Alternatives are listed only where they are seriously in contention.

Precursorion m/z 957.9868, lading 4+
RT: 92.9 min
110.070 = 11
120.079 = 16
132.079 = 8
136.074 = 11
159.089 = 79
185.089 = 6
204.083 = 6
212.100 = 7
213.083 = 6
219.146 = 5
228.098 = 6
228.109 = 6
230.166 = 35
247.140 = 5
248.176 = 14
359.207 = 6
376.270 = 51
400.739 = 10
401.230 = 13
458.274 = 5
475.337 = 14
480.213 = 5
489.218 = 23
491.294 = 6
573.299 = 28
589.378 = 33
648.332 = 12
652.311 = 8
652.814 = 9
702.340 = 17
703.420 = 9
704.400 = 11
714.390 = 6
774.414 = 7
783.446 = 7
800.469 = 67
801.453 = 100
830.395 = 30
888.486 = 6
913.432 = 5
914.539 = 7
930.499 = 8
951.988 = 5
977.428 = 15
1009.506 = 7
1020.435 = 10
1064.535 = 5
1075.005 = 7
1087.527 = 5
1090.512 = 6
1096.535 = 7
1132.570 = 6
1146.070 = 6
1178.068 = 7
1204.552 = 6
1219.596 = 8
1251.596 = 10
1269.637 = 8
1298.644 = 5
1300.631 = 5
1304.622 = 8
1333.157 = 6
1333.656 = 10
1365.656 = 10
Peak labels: 120.079: F immonium | 136.074: Y immonium | 159.089: W immonium | 212.100: internal PN | 219.146: internal FV-CO | 230.166: cleaved tag | 247.140: internal FV | 359.207: b1 | 376.270: y1 | 400.739: y5 2+ | 458.274: b2 | 475.337: y2 | 573.299: b3 | 589.378: y3 | 702.340: b4 | 703.420: y4 | 783.446: y5-NH3 | 800.469: y5 | 830.395: b5 | 913.432: b6-CH4SO | 951.988: b12 2+ | 977.428: b6 | 1009.506: b13 2+ | 1087.527: b15-H2O 2+ | 1090.512: b7 | 1096.535: b15 2+ | 1178.068: b16 2+ | 1204.552: b8 | 1251.596: b17 2+ | 1365.656: b19 2+
Sequence: [TMT6plex]-EVDEQM[Oxidation]LNVQNK[TMT6plex]N[Deamidated]SSYFVEWIPNNVK[TMT6plex]
Match confidence: 75%
Lower-ranked matches: [TMT6plex]-EVDEQM[Oxidation]LNVQNK[TMT6plex]NSSYFVEWIPN[Deamidated]NVK[TMT6plex] 10%; [TMT6plex]-EVDEQM[Oxidation]LNVQN[Deamidated]K[TMT6plex]NSSYFVEWIPNNVK[TMT6plex] 10%
Same sequence; the site is what is uncertain.

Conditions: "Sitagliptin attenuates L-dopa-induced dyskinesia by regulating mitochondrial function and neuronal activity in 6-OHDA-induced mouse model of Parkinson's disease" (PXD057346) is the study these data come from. Sample species: Mus musculus. Sample details: run type: fraction series; material: striatum; mixed conditions: vehicle + L-dopa and sitagliptin + L-dopa; fraction: fraction 03. Enzyme: trypsin. Instrument: Orbitrap Exploris 240, HCD.